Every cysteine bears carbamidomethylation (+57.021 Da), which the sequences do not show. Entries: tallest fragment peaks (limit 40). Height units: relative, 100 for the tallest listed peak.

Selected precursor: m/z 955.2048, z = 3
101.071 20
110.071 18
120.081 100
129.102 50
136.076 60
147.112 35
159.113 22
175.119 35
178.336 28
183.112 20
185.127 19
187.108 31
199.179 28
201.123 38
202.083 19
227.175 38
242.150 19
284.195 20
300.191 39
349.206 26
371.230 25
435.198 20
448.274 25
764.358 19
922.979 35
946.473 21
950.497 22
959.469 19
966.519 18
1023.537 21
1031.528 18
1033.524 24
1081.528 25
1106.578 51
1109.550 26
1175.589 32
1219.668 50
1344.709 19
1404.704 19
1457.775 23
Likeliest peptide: SVLAPVLDNNPIALQVLGVCSALAVTTK
Confidence: highly likely, 90%
Modified residues: only the fixed ones | Molecular formula: C127H219N33O39S | Precursor mass error: +1.3 ppm | Intensity explained: 37% | Source protein: Na(+)-translocating NADH-quinone reductase subunit D (nqrD, Q9X4Q6) | Location: 10-37 | Species: Vibrio cholerae | Measured neutral mass: 2862.593 Da | Residues the ladder does not order: S1-V2, P5-N10, P11-V16, G18-V19, C20-A24
Marked peaks: immonium Q at 101.071, y1-H2O at 129.102, y1 at 147.112, a2 at 159.113, b2 at 187.108, int. VLA at 284.195, b3 at 300.191, y3 at 349.206, b4 at 371.230, y4 at 448.274, y9 at 950.497, b10 at 1023.537, y11 at 1106.578, y12 at 1219.668

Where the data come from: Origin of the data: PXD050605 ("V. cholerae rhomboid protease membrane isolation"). Source organism: Vibrio cholerae O1 biovar El Tor str. N16961. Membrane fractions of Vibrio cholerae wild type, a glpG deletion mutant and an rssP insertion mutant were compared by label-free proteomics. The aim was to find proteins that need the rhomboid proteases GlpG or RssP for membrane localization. Recorded for this sample: strain: N16961; material: membrane fraction; fraction: gel band 10. Cleaved with trypsin. The experiment used Orbitrap Fusion Lumos as its mass spectrometer.